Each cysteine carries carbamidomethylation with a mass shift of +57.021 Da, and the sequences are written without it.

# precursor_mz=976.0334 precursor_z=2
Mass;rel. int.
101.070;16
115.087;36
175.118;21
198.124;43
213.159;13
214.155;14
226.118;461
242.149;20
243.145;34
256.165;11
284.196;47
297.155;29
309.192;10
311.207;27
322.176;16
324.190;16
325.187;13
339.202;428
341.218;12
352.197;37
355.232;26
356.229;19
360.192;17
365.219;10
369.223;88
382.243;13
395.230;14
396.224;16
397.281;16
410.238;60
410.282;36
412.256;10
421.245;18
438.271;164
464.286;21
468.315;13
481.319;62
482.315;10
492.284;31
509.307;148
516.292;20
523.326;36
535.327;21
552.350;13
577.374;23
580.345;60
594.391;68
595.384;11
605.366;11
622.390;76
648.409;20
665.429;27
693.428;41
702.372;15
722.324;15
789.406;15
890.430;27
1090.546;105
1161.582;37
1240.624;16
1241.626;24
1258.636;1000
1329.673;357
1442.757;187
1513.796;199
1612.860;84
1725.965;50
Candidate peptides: {"PQLVALAPAPGFSWFPPR": "confident"}
Monoisotopic mass: 1950.0516 Da | Mass error: +0.3 ppm | Share of listed intensity explained: 84% | Precursor neutral mass: 1950.052 Da | Residues the ladder does not order: P1-Q2, P10-F12
Assigned peaks: 1258.636 (y11), 226.118 (b2), 339.202 (b3), 1329.673 (y12), 1513.796 (y14), 1442.757 (y13), 438.271 (b4), 509.307 (b5), 1090.546 (y9), 369.223 (y3), 1612.860 (y15), 622.390 (b6), 284.196 (int(LVA)), 198.124 (a2), 693.428 (b7), 1161.582 (y10), 352.197 (y3-NH3), 492.284 (b5-NH3), 311.207 (a3), 665.429 (a7), 355.232 (int(VALA)), 1241.626 (y11-H2O iso1), 175.118 (y1), 242.149 (int(QL)), 516.292 (y4), 421.245 (b4-NH3), 397.281 (int(LVAL)), 322.176 (b3-NH3), 1240.624 (y11-H2O), 101.070 (imm(Q)), 789.406 (y6), 702.372 (y5), 722.324 (int(PGFSWF)), 214.155 (int(QL-CO)), 213.159 (int(LV)), 341.218 (int(QLV)), 256.165 (int(ALA)), 605.366 (b6-NH3), 412.256 (int(QLVA))

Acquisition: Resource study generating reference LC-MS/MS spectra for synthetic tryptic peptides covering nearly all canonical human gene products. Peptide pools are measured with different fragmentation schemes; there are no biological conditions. Pools of synthetic human tryptic peptides analysed by 1 h LC-MS/MS on an Orbitrap Fusion ETD with multiple fragmentation schemes (three HCD scans, or two ion trap plus two HCD scans). Experimental condition: run type: standard. These are HCD spectra. Source: synthetic peptides.